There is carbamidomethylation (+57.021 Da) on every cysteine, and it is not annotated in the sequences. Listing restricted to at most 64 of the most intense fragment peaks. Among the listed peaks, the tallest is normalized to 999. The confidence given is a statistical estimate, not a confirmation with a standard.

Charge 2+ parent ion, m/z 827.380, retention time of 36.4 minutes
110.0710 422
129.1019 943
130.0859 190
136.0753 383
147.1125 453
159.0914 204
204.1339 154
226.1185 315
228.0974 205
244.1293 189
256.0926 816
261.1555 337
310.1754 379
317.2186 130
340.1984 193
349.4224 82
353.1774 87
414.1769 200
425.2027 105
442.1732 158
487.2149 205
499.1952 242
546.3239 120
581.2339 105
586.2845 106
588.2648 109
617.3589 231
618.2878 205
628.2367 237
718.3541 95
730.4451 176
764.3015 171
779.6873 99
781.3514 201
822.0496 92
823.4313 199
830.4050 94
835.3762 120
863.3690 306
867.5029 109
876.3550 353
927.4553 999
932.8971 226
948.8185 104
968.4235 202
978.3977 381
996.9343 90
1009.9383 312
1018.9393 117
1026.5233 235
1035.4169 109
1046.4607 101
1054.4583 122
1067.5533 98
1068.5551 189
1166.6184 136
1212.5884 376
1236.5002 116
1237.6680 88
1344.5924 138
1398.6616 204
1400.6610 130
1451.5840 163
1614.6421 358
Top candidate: [+26.0157]-NDWGEVPNKYDYK - fairly confident
Mods: an acetaldehyde adduct on the N-terminus
Calculated monoisotopic mass: 1652.7471 Da
Cleavages seen: 10 of 12
Stretches of unproven order: N1-D2, N8-K9
Fragment ions:
147.1125 y(1)
310.1754 y(2)
425.2027 y(3)
588.2648 y(4)
830.4050 y(6)
927.4553 y(7)
1026.5233 y(8)
1212.5884 y(10)
1398.6616 y(11)
256.0926 b(2)
442.1732 b(3)
499.1952 b(4)
628.2367 b(5)
1344.5924 b(11)
129.1019 y(1)-H2O
130.0859 y(1)-NH3
228.0974 a(2)
414.1769 a(3)
340.1984 int PNK
618.2878 int PNKYD
781.3514 int PNKYDY
136.0753 Imm-Y
159.0914 Imm-W

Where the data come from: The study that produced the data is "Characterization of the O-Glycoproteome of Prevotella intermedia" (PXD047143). This one is from Prevotella intermedia ATCC 25611 = DSM 20706. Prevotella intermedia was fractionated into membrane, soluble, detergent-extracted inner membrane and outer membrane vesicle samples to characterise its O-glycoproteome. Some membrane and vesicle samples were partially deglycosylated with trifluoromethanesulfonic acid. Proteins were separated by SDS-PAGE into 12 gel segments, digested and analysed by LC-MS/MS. The sample: strain: ATCC 25611. Protease: trypsin. The mass spectrometer was Orbitrap Fusion Lumos.